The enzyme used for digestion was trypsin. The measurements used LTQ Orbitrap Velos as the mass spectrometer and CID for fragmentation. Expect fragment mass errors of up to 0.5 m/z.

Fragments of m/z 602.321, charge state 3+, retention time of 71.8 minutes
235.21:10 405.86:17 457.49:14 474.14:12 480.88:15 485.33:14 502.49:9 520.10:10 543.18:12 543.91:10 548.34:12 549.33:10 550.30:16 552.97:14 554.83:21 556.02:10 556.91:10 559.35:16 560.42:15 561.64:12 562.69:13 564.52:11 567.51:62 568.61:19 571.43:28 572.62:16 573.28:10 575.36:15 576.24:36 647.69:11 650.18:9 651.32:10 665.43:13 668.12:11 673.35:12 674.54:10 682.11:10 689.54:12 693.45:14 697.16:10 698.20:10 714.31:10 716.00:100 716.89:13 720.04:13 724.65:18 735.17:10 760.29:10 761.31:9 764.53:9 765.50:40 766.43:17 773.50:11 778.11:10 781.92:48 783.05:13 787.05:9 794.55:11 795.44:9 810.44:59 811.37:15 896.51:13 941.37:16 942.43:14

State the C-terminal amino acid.
K (lysine).

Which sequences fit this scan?
M[+15.9949]QVGGDGVK[+8.0142]VPGIDATTK[+8.0142], probability 0.99

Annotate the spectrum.
y5 (543.18), b12^2 (575.36), a6 (576.24), b14^2 (689.54), y15^2 (716.00), b8 (760.29), y16^2 (765.50), y8 (810.44), y8 M+1 (811.37), b9 (896.51)

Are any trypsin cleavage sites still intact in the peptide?
Missed cleavages: none.

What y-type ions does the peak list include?
y5, y8, y15 and y16.

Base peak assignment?
The peak at m/z 716.00 is the ion y15^2, which here means the last 15 residues (GGDGVKVPGIDATTK), charge 2+.

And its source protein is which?
Neuroblast differentiation-associated protein AHNAK (AHNAK, Q09666), residues 5338 to 5355.